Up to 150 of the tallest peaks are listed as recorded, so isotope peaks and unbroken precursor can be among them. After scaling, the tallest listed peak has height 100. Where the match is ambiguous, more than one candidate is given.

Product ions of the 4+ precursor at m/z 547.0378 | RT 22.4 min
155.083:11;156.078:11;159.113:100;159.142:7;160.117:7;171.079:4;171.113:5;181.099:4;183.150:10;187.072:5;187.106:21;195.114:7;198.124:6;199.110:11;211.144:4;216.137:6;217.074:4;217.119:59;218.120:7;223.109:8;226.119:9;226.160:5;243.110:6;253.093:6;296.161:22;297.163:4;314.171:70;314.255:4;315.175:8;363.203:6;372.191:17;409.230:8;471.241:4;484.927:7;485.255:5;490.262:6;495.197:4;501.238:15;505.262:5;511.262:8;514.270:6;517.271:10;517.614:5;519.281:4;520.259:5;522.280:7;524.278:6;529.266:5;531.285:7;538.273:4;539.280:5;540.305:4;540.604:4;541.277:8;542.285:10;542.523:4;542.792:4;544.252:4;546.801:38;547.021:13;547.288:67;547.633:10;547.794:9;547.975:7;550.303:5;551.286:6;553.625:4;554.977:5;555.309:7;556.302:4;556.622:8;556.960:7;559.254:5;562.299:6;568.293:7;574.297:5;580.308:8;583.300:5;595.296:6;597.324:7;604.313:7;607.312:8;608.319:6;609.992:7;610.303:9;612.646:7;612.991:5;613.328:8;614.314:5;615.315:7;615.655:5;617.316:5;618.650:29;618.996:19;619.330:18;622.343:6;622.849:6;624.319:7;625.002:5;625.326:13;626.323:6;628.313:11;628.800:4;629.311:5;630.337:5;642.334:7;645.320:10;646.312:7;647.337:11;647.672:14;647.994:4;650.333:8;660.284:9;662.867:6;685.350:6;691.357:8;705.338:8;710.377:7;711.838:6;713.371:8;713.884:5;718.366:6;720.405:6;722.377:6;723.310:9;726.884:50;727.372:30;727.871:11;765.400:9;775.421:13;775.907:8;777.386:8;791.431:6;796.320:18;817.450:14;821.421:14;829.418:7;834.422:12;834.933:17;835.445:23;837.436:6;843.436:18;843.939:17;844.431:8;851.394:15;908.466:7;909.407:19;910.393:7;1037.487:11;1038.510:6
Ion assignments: 217.119 [y2], 314.171 [y3], 187.106 [b2], 796.320 [b7], 909.407 [b8], 1037.487 [b9], 624.319 [b11²⁺], 765.400 [b14²⁺], 837.436 [b16²⁺], 199.110 [y2-H2O], 296.161 [y3-H2O], 551.286 [y6-H2O], 615.315 [b11-H2O²⁺], 159.113 [a2], 542.523 [p-H2O⁴⁺], 495.197 [int NQDH], 160.117 [a2 isotope], 297.163 [y3-H2O isotope], 315.175 [y3 isotope]
Proposed peptides: {"SVNQDHDLKPLGPKSGPTPPT": "90%"}
Modified residues: none
Chemical formula: C95H153N27O32
Calculated monoisotopic mass: 2184.1175 Da
Mass error: +2.1 ppm
Cleavages seen: 9 of 20
Species: Homo sapiens
Measured neutral mass: 2184.122 Da
Order taken from the database: S1-V2, N3-D7, P10-L11, G12-K14, S15-G16, P17-T18, P20-T21

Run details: Sample origin: Homo sapiens. Sample conditions: material: blood serum; clinical group: healthy; extract: endogenous peptides (below 10 kDa ultrafiltrate, C18 desalted). Prep note: protease digestion skipped. Run on Q Exactive HF.